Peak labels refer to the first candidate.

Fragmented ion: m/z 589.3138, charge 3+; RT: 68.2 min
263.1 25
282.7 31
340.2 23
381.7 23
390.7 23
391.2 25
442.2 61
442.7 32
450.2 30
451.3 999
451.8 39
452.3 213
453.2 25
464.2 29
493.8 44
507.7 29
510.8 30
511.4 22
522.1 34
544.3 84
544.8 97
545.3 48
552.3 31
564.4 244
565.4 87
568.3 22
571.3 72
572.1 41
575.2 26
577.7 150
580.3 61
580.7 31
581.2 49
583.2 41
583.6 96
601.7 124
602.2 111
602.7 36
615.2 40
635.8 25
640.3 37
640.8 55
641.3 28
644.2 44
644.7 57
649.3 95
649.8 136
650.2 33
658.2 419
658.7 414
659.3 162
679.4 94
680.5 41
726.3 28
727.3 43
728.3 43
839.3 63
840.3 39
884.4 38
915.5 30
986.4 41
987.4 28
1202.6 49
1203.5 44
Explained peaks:
m/z 282.7: y(2)++
m/z 340.2: y(3)++
m/z 390.7: y(4)++
m/z 451.3: y(1)
m/z 493.8: b(9)++
m/z 544.8: b(10)++
m/z 552.3: b(5)
m/z 564.4: y(2)
m/z 565.4: y(2) 13C
m/z 583.6: prec-H2O+++
m/z 601.7: b(11)++
m/z 649.3: b(12)-H2O++
m/z 658.2: b(12)++
m/z 679.4: y(3)
m/z 680.5: y(3) 13C
m/z 839.3: b(8)
m/z 840.3: b(8) 13C
m/z 986.4: b(9)
m/z 987.4: b(9) 13C
m/z 1202.6: b(11)
m/z 1203.5: b(11) 13C
Call: DLHVSTGEFTDLK[+304.2071]
Estimated confidence: 99%
Modified residues: a TMTpro tag on K13 | Chemical formula: C72[13C]7H125N17[15N]2O26 | Theoretical neutral mass: 1764.9219 Da | Error: -1.3 ppm | Share of listed intensity explained: 51% | Bond coverage: 6 of 12 | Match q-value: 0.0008 | Protein: Centromere/kinetochore protein zw10 homolog (ZW10, O43264) | Location: 84-96 | Residues whose order the peaks leave open: D1-S5, T6-E8

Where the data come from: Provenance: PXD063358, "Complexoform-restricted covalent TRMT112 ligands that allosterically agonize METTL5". organism=Homo sapiens. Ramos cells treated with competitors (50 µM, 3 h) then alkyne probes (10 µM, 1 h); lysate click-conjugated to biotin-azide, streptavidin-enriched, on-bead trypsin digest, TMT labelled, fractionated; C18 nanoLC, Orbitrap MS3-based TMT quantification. Recorded for this sample: strain: Ramos; material: cells; extract: streptavidin enrichment of probe-labelled proteins (protein-directed ABPP); method: TMT multiplex, MS3, Orbitrap; multiplexed conditions: DMSO or competitors FWG-1A, FWG-1B, FWG-2A, FWG-2B (50 µM, 3 h) followed by alkyne probes FWG-3A, FWG-3B, FWG-4A, FWG-4B (10 µM, 1 h); fraction: 05. Digestion was done with trypsin. The experiment used CID for fragmentation. Fragment tolerance: 0.5 m/z.